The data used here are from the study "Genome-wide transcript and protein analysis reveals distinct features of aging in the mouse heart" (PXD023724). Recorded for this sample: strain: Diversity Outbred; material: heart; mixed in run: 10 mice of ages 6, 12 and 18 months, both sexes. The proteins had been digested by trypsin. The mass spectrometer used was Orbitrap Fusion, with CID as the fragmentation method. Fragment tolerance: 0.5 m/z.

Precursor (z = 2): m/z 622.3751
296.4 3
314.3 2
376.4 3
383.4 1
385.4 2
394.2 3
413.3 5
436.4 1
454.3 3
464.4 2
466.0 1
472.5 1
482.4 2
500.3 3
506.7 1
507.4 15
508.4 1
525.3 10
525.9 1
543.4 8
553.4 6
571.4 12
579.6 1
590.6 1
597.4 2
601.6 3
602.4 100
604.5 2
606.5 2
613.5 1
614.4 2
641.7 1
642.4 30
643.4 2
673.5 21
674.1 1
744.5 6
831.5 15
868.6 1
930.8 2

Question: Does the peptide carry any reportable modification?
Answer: Yes, specifically a TMT 6/10/11-plex tag on K10.

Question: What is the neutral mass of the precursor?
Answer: By the relation M = (m/z − 1.00728) × 2, M is 1242.736 Da.

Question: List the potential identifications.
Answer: VTLVSAAPEK[+229.1629]
Estimated probability: 0.99

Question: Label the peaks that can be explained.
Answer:
376.4	y1
602.4	y3
673.5	y4
744.5	y5
831.5	y6
314.3	b3
413.3	b4
500.3	b5
571.4	b6
642.4	b7
296.4	b3-H2O
553.4	b6-H2O
543.4	a6
643.4	b7+i

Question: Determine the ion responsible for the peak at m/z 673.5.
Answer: It is y4 at m/z 673.5: the last 4 residues (APEK), charge 1+.

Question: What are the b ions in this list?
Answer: b3, b4, b5, b6 and b7.